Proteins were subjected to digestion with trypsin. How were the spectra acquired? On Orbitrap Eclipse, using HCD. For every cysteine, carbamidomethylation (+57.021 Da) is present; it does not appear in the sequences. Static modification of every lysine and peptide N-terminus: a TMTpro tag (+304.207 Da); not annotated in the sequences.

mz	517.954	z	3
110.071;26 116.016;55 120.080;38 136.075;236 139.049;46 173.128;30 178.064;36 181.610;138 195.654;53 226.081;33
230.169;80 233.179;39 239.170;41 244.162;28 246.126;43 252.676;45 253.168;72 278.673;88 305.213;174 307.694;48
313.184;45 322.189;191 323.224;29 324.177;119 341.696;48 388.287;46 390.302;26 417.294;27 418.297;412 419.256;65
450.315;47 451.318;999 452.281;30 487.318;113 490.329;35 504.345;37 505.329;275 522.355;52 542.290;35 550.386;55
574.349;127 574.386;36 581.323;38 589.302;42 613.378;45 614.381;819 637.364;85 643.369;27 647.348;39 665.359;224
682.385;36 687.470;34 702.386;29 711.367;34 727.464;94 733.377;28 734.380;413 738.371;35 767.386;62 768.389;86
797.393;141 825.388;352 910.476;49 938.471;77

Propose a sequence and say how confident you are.
LSCCLYK
Conf.: 99%
Alternatives: n/a

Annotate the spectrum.
136.075 imm Y, 305.213 tag ion, 307.694 y2^2+, 390.302 a1, 418.297 b1, 451.318 y1, 487.318 b2-H2O, 505.329 b2, 614.381 y2, 637.364 a3, 647.348 b3-H2O, 665.359 b3, 727.464 y3, 797.393 a4, 825.388 b4, 910.476 a5, 938.471 b5

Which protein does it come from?
ATPase MORC2 (MORC2, Q9Y6X9), residues 267 to 273.

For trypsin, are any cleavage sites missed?
It has none.

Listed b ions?
b1, b2, b3, b4 and b5.

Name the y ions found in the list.
y1, y2 and y3.